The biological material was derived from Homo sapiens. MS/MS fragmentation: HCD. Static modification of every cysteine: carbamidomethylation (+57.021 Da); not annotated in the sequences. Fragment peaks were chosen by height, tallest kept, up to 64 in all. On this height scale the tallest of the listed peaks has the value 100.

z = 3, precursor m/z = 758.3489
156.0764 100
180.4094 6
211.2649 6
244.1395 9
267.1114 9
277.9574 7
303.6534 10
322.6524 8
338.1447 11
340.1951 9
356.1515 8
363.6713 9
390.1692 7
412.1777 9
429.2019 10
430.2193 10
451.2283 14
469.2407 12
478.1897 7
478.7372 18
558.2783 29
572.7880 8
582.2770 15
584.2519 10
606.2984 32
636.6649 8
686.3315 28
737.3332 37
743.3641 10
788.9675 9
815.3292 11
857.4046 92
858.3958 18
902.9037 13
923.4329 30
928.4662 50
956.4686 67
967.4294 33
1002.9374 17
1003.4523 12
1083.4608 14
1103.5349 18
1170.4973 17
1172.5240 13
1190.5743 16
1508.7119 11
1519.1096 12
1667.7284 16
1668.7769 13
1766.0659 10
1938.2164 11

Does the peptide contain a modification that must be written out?
No modifications to list.

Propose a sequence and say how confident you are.
SRWQQGNVFSCSVMHEALH 0.99

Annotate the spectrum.
156.0764,y1
244.1395,b2
303.6534,y5++
338.1447,internal-HEA
340.1951,y3
363.6713,b6-NH3++
429.2019,b7++
430.2193,b3
451.2283,y4-H2O
469.2407,y4
478.7372,b8++
558.2783,b4
606.2984,y5
686.3315,b5
737.3332,y6
743.3641,b6
857.4046,b7
858.3958,y15++
902.9037,b15++
923.4329,y8
928.4662,a8
956.4686,b8
967.4294,b16++
1002.9374,b17++
1083.4608,y9
1103.5349,b9
1170.4973,y10
1190.5743,b10
1667.7284,b14

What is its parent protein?
Immunoglobulin gamma-1 heavy chain (P0DOX5), residues 417 to 435 (not unique: other genes encoding it, 2).

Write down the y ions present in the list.
y1, y3, y4, y5, y6, y8, y9, y10 and y15.